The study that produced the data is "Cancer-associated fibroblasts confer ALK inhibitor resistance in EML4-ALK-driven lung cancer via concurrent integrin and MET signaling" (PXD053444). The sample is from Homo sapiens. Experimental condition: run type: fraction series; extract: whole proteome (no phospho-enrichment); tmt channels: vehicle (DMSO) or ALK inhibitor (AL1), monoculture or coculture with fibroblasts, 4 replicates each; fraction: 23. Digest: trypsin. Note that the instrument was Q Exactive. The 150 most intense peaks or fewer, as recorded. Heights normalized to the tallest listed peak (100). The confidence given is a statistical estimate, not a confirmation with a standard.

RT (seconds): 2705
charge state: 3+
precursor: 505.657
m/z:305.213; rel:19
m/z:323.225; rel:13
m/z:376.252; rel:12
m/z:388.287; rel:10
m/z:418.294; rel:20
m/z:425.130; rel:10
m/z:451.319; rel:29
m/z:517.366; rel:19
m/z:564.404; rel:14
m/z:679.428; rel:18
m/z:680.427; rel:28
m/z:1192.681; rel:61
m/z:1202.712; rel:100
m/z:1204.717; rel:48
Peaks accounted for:
y1: 451.319
y2: 564.404
y3: 679.428
b1: 418.294
b2: 517.366
b3: 680.427
intact tag: 305.213
Best match: [+304.2071]-IVYRDLK[+304.2071], very likely / [+304.2071]-LVYRDLK[+304.2071], long shot
Mods: a TMTpro tag on the N-terminus and a TMTpro tag on K7 | Intensity explained: 36%